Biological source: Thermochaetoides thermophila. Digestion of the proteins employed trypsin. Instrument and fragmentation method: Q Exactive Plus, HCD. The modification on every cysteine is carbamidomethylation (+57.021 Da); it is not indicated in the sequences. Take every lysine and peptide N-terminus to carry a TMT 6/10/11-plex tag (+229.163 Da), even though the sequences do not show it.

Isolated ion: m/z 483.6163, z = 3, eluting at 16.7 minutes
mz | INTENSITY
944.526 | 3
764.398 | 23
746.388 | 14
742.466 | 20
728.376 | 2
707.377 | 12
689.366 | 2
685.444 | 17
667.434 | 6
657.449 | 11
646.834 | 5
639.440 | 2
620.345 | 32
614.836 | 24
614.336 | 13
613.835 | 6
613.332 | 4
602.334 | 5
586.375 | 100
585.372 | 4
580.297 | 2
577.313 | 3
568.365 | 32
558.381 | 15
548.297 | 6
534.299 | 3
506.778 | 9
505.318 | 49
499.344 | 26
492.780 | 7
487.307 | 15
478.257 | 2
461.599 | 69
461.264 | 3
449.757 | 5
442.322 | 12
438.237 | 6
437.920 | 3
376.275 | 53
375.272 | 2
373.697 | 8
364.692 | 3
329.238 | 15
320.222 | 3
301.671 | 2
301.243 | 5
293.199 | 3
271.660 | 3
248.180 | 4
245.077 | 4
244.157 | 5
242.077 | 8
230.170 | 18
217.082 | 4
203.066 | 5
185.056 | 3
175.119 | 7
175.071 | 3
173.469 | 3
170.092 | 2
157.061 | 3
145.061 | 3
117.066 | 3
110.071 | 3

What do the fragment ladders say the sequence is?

The precursor m/z of 483.6163 at charge 3+ translates to a neutral mass of 1447.827 Da.

y ions, from the C-terminus, starting at water plus a proton (19.018):
y1 376.275: +357.257 = K(+229.16)
y2 505.318: +129.043 = E
y3 620.345: +115.027 = D
y4 707.377: +87.032 = S
y5 764.398: +57.021 = G
Gap from the last y ion to MH+: 684.44 = a stretch that the mass alone does not identify

From a start of one proton (1.007), the b ions read from the N-terminal end:
b1 329.238: +328.231 = V with the terminal +229.16
b2 442.322: +113.084 = L/I
b3 499.344: +57.022 = G
b4 586.375: +87.031 = S
b5 685.444: +99.069 = V
b6 742.466: +57.022 = G
b8 944.526: +202.060 = a gap that fits A + M, or D + S (order open)
How far from the last b ion to MH+ minus water? 486.30 = a gap that fits E + K(+229.16) (order open)

Record: peptide VIGSVGSDEK, matched; mass 1447.829 Da, calculated. These steps cannot tell L from I.

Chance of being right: 99%
Fragment ions: y1+ +K at 376.275, y2+ +E at 505.318, y3+ +D at 620.345, y4+ +S at 707.377, y5+ +G at 764.398, b1+ +V at 329.238, b2+ +I at 442.322, b3+ +G at 499.344, b4+ +S at 586.375, b5+ +V at 685.444, b6+ +G at 742.466, b8+ +SD at 944.526, y2-H2O+ at 487.307, y2-H2O++ at 244.157, y3-H2O+ at 602.334, y3-H2O++ at 301.671, y4-H2O+ at 689.366, y5-H2O+ at 746.388, y5-H2O++ at 373.697, b4-H2O+ at 568.365, b5-H2O+ at 667.434, a1+ at 301.243, a4+ at 558.381, a5+ at 657.449, internal GS-CO at 117.066, internal GS at 145.061, internal SD-CO at 175.071, internal SD-H2O at 185.056, internal SD at 203.066, internal DE-CO at 217.082, internal DE at 245.077, intact tag at 230.170